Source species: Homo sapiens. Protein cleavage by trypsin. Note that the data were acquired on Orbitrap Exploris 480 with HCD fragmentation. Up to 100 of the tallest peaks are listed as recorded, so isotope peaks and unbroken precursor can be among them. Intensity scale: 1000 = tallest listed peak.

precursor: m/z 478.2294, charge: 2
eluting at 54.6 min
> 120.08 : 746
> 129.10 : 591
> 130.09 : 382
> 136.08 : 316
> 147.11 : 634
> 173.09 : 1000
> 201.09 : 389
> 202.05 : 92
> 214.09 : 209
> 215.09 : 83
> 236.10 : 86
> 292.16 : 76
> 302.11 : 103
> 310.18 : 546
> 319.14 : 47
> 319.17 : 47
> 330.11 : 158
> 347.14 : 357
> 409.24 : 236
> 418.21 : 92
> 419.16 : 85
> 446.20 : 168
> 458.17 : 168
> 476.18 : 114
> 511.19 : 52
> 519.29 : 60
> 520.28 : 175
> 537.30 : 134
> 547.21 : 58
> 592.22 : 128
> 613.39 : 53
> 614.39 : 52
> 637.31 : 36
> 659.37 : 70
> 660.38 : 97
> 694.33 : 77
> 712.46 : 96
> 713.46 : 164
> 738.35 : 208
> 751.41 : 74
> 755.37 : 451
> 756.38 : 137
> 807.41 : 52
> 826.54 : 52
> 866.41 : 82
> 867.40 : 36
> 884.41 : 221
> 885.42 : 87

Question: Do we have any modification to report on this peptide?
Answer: Yes, the following: dioxidation on W3.

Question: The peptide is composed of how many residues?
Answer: It contains 7 residues.

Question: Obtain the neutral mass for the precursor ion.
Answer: Subtract 1.00728 from the m/z and multiply the result by 2: 954.444 Da.

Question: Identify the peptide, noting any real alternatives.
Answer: {"AEW(+31.99)QVYK": 0.90}

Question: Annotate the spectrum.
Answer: 173.09: a2, 147.11: y1, 129.10: y1-H2O, 310.18: y2, 755.37: y5, 201.09: b2, 130.09: y1-NH3, 347.14: internal W(+31.99)Q, 136.08: Y immonium, 409.24: y3, 884.41: y6, 738.35: y5-NH3, 520.28: y4-NH3, 446.20: internal W(+31.99)QV, 458.17: internal EW(+31.99)Q-H2O, 756.38: y5 13C, 537.30: y4, 476.18: internal EW(+31.99)Q, 885.42: y6 13C, 419.16: b3, 866.41: y6-H2O, 292.16: y2-H2O, 519.29: y4-H2O, 547.21: b4, 319.14: internal W(+31.99)Q-CO

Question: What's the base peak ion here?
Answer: You are looking at a2 at m/z 173.09, which corresponds to the first 2 residues (AE), charge 1+, minus CO.